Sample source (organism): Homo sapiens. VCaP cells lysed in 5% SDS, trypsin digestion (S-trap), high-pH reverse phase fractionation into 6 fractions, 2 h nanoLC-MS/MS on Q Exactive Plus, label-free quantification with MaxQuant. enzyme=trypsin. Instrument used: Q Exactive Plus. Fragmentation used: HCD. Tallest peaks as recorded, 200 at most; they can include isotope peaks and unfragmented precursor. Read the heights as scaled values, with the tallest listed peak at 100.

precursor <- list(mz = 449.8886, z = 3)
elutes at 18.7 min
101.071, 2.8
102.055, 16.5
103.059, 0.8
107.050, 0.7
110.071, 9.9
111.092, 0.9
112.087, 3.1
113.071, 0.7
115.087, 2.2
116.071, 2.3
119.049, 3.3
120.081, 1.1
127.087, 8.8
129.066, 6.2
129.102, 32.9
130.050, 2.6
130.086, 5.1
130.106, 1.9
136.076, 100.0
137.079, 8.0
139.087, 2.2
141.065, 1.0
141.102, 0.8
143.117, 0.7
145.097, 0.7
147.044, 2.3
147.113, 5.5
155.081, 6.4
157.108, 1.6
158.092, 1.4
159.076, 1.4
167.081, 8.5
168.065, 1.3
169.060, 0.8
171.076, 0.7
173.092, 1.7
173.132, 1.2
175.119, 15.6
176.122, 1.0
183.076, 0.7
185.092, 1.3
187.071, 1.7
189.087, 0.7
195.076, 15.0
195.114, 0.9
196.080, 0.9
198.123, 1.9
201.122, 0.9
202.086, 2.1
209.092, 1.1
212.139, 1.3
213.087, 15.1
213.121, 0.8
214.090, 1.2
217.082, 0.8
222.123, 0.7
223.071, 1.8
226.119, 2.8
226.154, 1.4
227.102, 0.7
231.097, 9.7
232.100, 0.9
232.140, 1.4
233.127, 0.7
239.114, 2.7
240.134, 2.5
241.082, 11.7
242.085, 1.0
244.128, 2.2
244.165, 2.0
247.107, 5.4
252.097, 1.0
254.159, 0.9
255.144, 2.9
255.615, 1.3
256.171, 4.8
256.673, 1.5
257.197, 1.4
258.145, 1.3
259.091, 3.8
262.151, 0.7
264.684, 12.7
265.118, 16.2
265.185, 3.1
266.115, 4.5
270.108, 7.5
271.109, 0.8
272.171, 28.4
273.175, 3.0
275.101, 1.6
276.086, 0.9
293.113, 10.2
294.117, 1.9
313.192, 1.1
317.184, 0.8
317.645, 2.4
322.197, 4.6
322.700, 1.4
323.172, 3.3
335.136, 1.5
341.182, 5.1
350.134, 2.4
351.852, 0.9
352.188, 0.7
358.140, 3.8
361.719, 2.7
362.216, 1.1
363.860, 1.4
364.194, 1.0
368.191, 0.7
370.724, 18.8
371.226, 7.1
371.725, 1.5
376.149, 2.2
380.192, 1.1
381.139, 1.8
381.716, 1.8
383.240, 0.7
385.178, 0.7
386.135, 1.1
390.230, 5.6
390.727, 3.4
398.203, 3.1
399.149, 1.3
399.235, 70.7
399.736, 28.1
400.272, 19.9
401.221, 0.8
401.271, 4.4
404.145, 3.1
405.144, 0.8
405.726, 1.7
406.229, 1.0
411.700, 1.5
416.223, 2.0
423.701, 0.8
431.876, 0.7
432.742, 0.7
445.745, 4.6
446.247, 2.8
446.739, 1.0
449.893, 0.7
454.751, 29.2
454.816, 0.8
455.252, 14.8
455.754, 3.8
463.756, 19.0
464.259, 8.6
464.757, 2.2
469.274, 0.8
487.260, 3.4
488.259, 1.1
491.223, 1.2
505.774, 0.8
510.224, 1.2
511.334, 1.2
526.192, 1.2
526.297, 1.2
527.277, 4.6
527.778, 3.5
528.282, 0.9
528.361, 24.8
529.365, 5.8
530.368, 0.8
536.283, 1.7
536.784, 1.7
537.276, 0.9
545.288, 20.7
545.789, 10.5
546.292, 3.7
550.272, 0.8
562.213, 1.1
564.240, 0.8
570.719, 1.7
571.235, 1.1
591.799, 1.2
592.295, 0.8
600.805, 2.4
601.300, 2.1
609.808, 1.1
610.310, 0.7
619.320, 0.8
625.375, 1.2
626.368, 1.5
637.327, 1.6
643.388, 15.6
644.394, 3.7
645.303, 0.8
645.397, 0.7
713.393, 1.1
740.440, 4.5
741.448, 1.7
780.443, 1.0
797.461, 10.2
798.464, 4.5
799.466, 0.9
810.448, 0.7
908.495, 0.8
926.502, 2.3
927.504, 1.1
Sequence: EEYEGPN[Deamidated]KKPR (firm)
Mods: deamidation on N7 | Calculated monoisotopic mass: 1346.6466 Da | Precursor mass error: -2.0 ppm | Share of listed intensity explained: 71% | Bonds covered: 9 of 10 | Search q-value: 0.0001 | Organism: Homo sapiens | Neutral mass: 1346.644 Da | Order not shown by the fragments: none
Peak labels: a(1) 102.055, a(1) M+1 103.059, imm(R-NH3) 112.087, internal GP-CO 127.087, imm(Y) 136.076, imm(Y) M+1 137.079, internal GP 155.081, y(1)-H2O 157.108, y(1)-NH3 158.092, internal EG-CO 159.076, internal EG-H2O 169.060, y(1) 175.119, y(1) M+1 176.122, internal PN[Deamidated]-CO 185.092, internal EG 187.071, internal PN[Deamidated] 213.087, internal PN[Deamidated] M+1 214.090, internal KP 226.154, a(2) 231.097, a(2) M+1 232.100, b(2)-H2O 241.082, b(2)-H2O M+1 242.085, internal N[Deamidated]K 244.128, y(2)-H2O 254.159, y(2)-NH3 255.144, y(4)-NH3²⁺ 256.171, y(4)-NH3²⁺ M+1 256.673, internal KK 257.197, b(2) 259.091, y(4)²⁺ 264.684, internal EY-CO 265.118, y(4)²⁺ M+1 265.185, internal GPN[Deamidated] 270.108, internal GPN[Deamidated] M+1 271.109, y(2) 272.171, y(2) M+1 273.175, internal EY-H2O 275.101, internal EY 293.113, internal EY M+1 294.117, y(5)²⁺ 322.197, y(5)²⁺ M+1 322.700, internal PN[Deamidated]K 341.182, internal YEG 350.134, y(9)³⁺ 363.860, y(9)³⁺ M+1 364.194, y(6)²⁺ 370.724, y(6)²⁺ M+1 371.226, y(6)²⁺ M+2 371.725, y(3)-NH3 383.240, internal GPN[Deamidated]K 398.203, internal EGPN[Deamidated] 399.149, y(7)²⁺ 399.235, y(7)²⁺ M+1 399.736, b(3)-H2O 404.145, b(3)-H2O M+1 405.144, y(8)-H2O²⁺ 454.751, y(8)-H2O²⁺ M+1 455.252, y(8)-H2O²⁺ M+2 455.754, y(8)²⁺ 463.756, y(8)²⁺ M+1 464.259, y(8)²⁺ M+2 464.757, internal PN[Deamidated]KK 469.274, y(4)-NH3 511.334, y(4) 528.361, y(4) M+1 529.365, y(4) M+2 530.368, y(9)-H2O²⁺ 536.283, y(9)-H2O²⁺ M+1 536.784, y(9)²⁺ 545.288, y(9)²⁺ M+1 545.789, y(9)²⁺ M+2 546.292, y(10)-H2O²⁺ 600.805, y(10)²⁺ 609.808, y(10)²⁺ M+1 610.310, y(5) 643.388, y(5) M+1 644.394, y(5) M+2 645.397, y(6) 740.440, y(6) M+1 741.448, y(7) 797.461, y(7) M+1 798.464, y(7) M+2 799.466, y(8)-H2O 908.495, y(8) 926.502, y(8) M+1 927.504